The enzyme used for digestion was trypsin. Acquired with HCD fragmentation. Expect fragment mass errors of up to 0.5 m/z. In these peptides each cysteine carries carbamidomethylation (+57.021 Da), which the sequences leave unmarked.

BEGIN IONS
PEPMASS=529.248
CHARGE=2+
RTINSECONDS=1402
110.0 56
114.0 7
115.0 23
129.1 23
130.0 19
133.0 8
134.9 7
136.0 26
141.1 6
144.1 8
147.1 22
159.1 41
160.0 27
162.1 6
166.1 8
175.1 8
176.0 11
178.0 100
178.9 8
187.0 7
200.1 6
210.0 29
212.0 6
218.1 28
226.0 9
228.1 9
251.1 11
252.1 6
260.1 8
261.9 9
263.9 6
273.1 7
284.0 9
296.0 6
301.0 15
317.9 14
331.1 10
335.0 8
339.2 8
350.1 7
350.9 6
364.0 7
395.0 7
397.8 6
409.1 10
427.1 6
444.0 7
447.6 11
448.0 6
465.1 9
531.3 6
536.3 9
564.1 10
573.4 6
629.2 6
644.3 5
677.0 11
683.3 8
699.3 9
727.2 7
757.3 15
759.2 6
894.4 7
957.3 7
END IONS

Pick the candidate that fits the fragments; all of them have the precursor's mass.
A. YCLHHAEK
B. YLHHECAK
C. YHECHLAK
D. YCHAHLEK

Chosen: C (YHECHLAK). For the b and y ions, the match counts are 3 for A, 5 for B, 10 for C and 5 for D.

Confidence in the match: very strong, 99%
Marked peaks:
110.0: Imm-H
129.1: y1-H2O
147.1: y1
200.1: y2-H2O
218.1: y2
273.1: a2
284.0: b2-NH3
301.0: b2
331.1: y3
447.6: y7^2
727.2: b5
757.3: y6
894.4: y7